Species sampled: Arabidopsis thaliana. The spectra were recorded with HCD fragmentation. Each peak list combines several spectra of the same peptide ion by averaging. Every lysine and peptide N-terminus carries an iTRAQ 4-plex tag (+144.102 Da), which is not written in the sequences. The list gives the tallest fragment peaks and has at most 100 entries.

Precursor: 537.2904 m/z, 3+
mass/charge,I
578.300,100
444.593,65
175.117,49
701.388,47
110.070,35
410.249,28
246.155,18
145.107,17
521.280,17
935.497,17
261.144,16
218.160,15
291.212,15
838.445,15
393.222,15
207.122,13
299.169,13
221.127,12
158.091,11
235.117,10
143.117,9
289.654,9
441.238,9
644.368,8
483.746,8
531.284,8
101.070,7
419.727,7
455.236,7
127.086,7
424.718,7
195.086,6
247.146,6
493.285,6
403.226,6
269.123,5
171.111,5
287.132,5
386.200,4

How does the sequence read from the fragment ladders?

Precursor (3+) at m/z 537.2904: neutral mass 1608.849 Da.

y series, C-terminal end first, starting from the mass of water plus a proton (19.018):
y1 175.117: +156.099 = R
y3 403.226: +228.109 = possibly D + L/I, or E + V, or M + P (order not shown)
y4 531.284: +128.058 = Q
y5 644.368: +113.084 = L/I
y6 701.388: +57.020 = G
y7 838.445: +137.057 = H
y8 935.497: +97.052 = P
What is left from the last y ion to MH+: 674.36 = a gap of unknown composition

With a proton (1.007) as the starting point, the b ladder from the N-terminus reads:
b1 246.155: +245.148 = T with the terminal +144.10
b2 393.222: +147.067 = F
b3 521.280: +128.058 = Q
b4 578.300: +57.020 = G

Between the cleavages of b 578.300 and y 935.497, by the precursor mass: 97.07 = P

That gives TFQGPPHGLQ[228.109 Da]R; these steps do not settle the rest. L = Leu or Ile.

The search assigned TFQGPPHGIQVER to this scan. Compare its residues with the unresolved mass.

VE accounts for the 228.109 gap (calc. 228.111).
Total: 1608.849 Da calculated, 1608.849 Da from the precursor.

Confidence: 0.99
Ion assignments: 101.070 -> immonium Q; 110.070 -> immonium H; 143.117 -> internal-GI-CO; 145.107 -> intact tag; 158.091 -> y1-NH3; 171.111 -> internal-GI; 175.117 -> y1; 195.086 -> internal-HG; 207.122 -> internal-PH-CO; 218.160 -> a1; 235.117 -> internal-PH; 246.155 -> b1; 287.132 -> y2-NH3; 299.169 -> internal-GIQ; 386.200 -> y3-NH3; 393.222 -> b2; 403.226 -> y3; 419.727 -> y7²⁺; 455.236 -> b7²⁺; 483.746 -> b8²⁺; 493.285 -> a3; 521.280 -> b3; 531.284 -> y4; 578.300 -> b4; 644.368 -> y5; 701.388 -> y6; 838.445 -> y7; 935.497 -> y8